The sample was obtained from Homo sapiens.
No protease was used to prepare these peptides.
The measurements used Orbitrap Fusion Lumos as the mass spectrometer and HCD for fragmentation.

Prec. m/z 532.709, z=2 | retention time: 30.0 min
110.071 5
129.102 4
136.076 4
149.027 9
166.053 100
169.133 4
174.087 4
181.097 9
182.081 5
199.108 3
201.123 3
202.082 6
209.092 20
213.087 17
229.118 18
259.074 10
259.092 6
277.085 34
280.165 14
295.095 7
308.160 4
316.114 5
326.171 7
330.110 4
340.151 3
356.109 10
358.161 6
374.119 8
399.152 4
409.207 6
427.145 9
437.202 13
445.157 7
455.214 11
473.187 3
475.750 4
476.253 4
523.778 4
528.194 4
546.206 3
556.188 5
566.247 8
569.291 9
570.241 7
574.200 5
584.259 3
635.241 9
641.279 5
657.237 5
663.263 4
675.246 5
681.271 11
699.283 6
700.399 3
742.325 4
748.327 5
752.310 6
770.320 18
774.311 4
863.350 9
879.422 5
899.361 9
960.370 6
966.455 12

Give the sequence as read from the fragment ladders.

The precursor ion (m/z 532.709, charge 2+) has a neutral mass of 1063.403 Da.

b series, N-terminal end first, starting from the mass of a proton (1.007):
b(n) 326.171: +325.164 = unidentified residues
b(n) 455.214: +129.043 = E
b(n) 584.259: +129.045 = E
b(n) 699.283: +115.024 = D
b(n) 770.320: +71.037 = A
b(n) 899.361: +129.041 = E
Taking water and the last b ion from MH+ leaves 147.04 = M(+15.99)

What the steps support is [gap 325.164]EEDAEM(ox); they leave the rest open.

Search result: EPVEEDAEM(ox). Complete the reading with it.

Gap 325.164 -> EPV (325.164)
The whole peptide comes to 1063.402 Da, against 1063.403 measured.

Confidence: firm
Peak assignments:
- 166.053: y1
- 199.108: a2
- 201.123: internal VE-28
- 209.092: b2-18
- 229.118: internal VE
- 259.092: internal EE
- 277.085: y2-18
- 295.095: y2
- 308.160: b3-18
- 316.114: internal EDA
- 326.171: b3
- 340.151: internal VEE-18
- 356.109: internal EED-18
- 358.161: internal VEE
- 374.119: internal EED
- 437.202: b4-18
- 445.157: internal EEDA
- 455.214: b4
- 473.187: internal VEED
- 546.206: y5-64
- 566.247: b5-18
- 570.241: internal PVEED
- 584.259: b5
- 641.279: internal PVEEDA
- 675.246: y6-64
- 681.271: b6-18
- 699.283: b6
- 742.325: a7
- 752.310: b7-18
- 770.320: b7
- 774.311: y7-64
- 899.361: b8